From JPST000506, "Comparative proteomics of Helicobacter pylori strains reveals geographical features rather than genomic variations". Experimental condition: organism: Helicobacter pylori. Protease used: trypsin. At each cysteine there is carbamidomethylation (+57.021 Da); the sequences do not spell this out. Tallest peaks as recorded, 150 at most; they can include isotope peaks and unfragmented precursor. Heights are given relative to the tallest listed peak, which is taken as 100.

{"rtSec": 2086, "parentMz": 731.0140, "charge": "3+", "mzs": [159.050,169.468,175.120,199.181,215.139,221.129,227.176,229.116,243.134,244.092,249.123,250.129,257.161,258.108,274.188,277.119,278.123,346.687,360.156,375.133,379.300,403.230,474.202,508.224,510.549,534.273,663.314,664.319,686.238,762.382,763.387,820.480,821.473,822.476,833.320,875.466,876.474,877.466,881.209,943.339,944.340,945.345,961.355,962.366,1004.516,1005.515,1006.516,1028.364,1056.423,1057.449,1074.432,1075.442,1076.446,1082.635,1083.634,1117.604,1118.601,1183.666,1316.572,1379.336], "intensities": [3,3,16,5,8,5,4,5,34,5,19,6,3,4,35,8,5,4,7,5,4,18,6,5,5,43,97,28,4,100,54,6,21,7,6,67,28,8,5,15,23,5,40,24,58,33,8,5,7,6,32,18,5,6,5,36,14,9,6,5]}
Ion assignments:
175.120 y1 +R
274.188 y2 +V
403.230 y3 +E
534.273 y4 +M
663.314 y5 +E
762.382 y6 +V
875.466 y7 +L
1004.516 y8 +E
1117.604 y9 +L
244.092 b2 +QD
375.133 b3 +M
474.202 b4 +V
961.355 b8
1074.432 b9 +L
1316.572 b11 +LE
257.161 y2-NH3
686.238 b6-H2O
943.339 b8-H2O
944.340 b8-NH3
1056.423 b9-H2O
199.181 int(LL-CO)
215.139 int(EL-CO)
227.176 int(LL)
229.116 int(VE)
243.134 int(EL)
258.108 int(QE)
360.156 int(VEM)
664.319 y5 13C
763.387 y6 13C
876.474 y7 13C
945.345 b8-NH3 13C
962.366 b8 13C
1005.515 y8 13C
1006.516 y8 13C2
1075.442 b9 13C
1076.446 b9 13C2
1118.601 y9 13C
Candidate peptides:
#1 QDMVDDQELLELVEMEVR [high, 99%]
Molecular formula: C91H151N23O35S2
Theoretical neutral mass: 2190.0184 Da
Mass error: +0.8 ppm
Share of listed intensity explained: 85%
Measured neutral mass: 2190.020 Da
Order not shown by the fragments: Q1-D2, D5-E8